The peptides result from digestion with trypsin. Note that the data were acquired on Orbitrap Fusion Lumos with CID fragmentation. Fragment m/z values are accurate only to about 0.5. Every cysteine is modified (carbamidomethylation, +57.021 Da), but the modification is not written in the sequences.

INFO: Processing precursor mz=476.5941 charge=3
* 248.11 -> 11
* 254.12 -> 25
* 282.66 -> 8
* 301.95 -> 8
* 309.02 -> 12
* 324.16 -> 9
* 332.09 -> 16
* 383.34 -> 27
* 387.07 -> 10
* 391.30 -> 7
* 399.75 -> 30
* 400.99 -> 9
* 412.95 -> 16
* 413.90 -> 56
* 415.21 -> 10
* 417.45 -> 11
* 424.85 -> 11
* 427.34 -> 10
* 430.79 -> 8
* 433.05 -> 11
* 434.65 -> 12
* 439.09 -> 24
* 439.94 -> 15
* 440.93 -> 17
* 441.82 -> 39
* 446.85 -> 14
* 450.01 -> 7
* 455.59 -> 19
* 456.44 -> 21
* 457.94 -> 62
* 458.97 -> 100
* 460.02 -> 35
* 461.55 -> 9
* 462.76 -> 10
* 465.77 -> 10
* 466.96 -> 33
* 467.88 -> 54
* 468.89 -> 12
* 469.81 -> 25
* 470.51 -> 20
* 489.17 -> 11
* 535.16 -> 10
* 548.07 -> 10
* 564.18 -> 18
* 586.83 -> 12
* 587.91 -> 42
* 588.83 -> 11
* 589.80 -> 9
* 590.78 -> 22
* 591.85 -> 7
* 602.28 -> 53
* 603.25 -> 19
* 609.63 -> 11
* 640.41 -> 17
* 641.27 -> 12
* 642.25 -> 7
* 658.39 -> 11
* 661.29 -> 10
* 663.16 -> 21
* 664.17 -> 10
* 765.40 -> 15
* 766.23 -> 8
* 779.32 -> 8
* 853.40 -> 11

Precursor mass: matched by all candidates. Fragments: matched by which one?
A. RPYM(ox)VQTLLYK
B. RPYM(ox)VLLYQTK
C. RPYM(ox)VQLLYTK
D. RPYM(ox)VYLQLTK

Choose D, RPYM(ox)VYLQLTK. Matching b and y ions: 12 for A, 13 for B, 13 for C and 18 for D.

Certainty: secure
Fragment ions: y2 = 248.11, b2 = 254.12, b4++ = 282.66, y5++ = 301.95, b5++ = 332.09, y6++ = 383.34, b6++ = 413.90, y4 = 489.17, b4 = 564.18, y9++ = 587.91, b9++ = 590.78, y5 = 602.28, y5 isotope = 603.25, b5 = 663.16, b5 isotope = 664.17, y6 = 765.40, y6 isotope = 766.23